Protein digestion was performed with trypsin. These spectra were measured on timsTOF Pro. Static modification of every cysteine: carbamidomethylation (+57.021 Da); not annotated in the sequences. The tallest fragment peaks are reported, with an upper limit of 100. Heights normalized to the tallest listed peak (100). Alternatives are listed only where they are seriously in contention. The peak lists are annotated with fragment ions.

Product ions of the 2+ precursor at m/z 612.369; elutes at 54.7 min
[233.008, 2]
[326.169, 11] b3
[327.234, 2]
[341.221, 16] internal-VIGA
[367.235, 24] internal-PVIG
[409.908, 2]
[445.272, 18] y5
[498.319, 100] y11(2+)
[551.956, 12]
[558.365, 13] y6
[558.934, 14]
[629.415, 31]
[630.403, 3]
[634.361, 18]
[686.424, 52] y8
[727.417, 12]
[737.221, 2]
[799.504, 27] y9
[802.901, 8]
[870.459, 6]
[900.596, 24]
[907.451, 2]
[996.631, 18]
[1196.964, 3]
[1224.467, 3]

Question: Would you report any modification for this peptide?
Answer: Negative.

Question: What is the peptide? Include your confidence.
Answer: DLPVIGAIIGAGK [0.99]

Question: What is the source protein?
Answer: DUF4393 domain-containing protein (Fjoh_3573, A5FDZ0), residues 44 to 56.

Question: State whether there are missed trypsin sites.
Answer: Zero missed sites.

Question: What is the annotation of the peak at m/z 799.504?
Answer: m/z 799.504 represents y9, namely the last 9 residues (IGAIIGAGK), charge 1+.